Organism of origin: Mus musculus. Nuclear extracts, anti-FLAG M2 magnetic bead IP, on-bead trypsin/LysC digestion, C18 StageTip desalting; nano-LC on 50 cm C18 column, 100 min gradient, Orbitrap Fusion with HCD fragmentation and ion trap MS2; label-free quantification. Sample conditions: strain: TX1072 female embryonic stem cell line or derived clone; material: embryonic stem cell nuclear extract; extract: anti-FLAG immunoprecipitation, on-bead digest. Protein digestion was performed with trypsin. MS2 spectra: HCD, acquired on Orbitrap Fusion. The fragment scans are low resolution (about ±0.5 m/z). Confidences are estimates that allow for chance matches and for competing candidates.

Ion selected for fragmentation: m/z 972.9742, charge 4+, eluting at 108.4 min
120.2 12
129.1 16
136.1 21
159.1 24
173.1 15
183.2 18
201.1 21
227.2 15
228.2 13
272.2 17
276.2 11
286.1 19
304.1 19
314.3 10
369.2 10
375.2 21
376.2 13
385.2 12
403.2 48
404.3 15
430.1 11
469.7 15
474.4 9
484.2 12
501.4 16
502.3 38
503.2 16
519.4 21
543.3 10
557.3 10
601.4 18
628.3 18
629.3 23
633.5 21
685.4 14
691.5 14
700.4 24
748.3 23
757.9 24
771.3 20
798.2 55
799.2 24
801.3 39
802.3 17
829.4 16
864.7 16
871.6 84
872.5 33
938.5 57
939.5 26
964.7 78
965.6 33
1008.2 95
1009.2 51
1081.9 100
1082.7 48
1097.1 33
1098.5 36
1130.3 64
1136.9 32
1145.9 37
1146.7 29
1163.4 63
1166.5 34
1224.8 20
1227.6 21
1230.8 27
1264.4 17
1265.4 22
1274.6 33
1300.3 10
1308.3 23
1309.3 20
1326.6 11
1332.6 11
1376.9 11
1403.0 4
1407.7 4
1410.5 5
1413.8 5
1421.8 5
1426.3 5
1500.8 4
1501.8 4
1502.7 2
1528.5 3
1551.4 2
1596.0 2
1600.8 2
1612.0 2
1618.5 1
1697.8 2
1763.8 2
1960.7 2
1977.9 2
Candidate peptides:
1) VTCVVVDISKDDPEVQFSWFVDDVEVHTAQTQPR: very high
Modified residues: none
Molecular formula: C172H262N44O57S
Explained intensity: 61%
Cleavages seen: 23 of 33
Measured neutral mass: 3887.868 Da
Order taken from the database: V1-T2, D7-I8, S9-D12, P13-E14, Q30-Q32, P33-R34
Assignments: imm. F (120.2) | imm. W (159.1) | a2 (173.1) | b2-18 (183.2) | b2 (201.1) | y2 (272.2) | a3 (276.2) | b3-18 (286.1) | b3 (304.1) | a4 (375.2) | b4-18 (385.2) | b4 (403.2) | b4 isotope (404.3) | y8^2 (469.7) | b5-18 or y4-17 (484.2) | b5 (502.3) | b5 isotope (503.2) | y9^2 (519.4) | b6 (601.4) | y5 (629.3) | y11^2 (633.5) | y6 (700.4) | y13^2 (748.3) | y14^2 (798.2) | y7 (801.3) | y7 isotope (802.3) | b8 (829.4) | b16^2 (864.7) | y15^2 (871.6) | y8 (938.5) | y8 isotope (939.5) | y16^2 (964.7) | y17^2 (1008.2) | y18^2 (1081.9) | y28^3 (1097.1) | b30^3 or y29^3 (1130.3) | y19^2 (1145.9) | y10 (1166.5) | b12 (1274.6) | y22^2 (1308.3) | b14 (1500.8) | b14 isotope (1501.8)